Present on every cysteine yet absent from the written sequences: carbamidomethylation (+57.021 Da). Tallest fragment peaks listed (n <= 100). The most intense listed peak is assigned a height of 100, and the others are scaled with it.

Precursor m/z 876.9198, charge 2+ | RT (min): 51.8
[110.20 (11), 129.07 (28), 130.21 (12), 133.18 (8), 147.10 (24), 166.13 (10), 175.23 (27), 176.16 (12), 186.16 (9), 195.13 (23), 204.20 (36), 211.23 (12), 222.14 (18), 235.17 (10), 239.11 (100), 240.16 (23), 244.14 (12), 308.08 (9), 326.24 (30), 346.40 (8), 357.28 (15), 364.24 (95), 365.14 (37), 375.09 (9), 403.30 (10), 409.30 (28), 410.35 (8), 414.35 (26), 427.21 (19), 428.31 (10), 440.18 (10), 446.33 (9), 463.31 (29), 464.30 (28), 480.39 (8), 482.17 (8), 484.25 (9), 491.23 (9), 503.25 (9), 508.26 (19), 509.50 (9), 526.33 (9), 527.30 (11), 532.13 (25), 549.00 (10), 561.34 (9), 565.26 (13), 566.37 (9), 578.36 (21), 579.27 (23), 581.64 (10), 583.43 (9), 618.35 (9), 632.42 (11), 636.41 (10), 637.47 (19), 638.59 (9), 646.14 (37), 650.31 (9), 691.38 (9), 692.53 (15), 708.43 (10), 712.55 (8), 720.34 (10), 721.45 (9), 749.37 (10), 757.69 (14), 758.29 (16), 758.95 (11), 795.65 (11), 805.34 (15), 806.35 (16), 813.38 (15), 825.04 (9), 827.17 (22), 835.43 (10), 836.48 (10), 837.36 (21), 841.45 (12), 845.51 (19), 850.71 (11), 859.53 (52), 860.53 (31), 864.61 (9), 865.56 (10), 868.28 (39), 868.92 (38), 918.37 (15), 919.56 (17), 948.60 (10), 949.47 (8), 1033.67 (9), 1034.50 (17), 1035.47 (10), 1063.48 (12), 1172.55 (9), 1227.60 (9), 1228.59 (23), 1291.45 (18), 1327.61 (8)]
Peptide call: THSTVGHDLNLDVCGK (99%)
Elemental formula: C72H117N23O26S | Monoisotopic mass: 1751.8261 Da | Matched intensity: 35% | Cleavages seen: 14 of 15 | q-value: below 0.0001 | Precursor neutral mass: 1751.825 Da | Residues the ladder does not order: T1-H2
Peaks accounted for: 147.10 -> y1; 204.20 -> y2; 364.24 -> y3; 463.31 -> y4; 578.36 -> y5; 691.38 -> y6; 805.34 -> y7; 1033.67 -> y9; 1227.60 -> y11; 239.11 -> b2; 326.24 -> b3; 427.21 -> b4; 526.33 -> b5; 583.43 -> b6; 720.34 -> b7; 835.43 -> b8; 948.60 -> b9; 646.14 -> b12^2; 186.16 -> y2-H2O; 561.34 -> y5-NH3; 565.26 -> b6-H2O; 211.23 -> a2; 508.26 -> b5-H2O or y9-H2O^2; 868.28 -> prec-H2O^2; 110.20 -> imm(H)

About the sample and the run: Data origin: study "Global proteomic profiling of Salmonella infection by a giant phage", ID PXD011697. Conditions of this sample: organism: Salmonella enterica serovar Typhimurium; material: cells; medium: M9CA medium with glucose. The peptides result from digestion with trypsin. Instrument = Orbitrap Fusion Lumos. Low-resolution MS/MS; allow 0.5 m/z on fragment masses.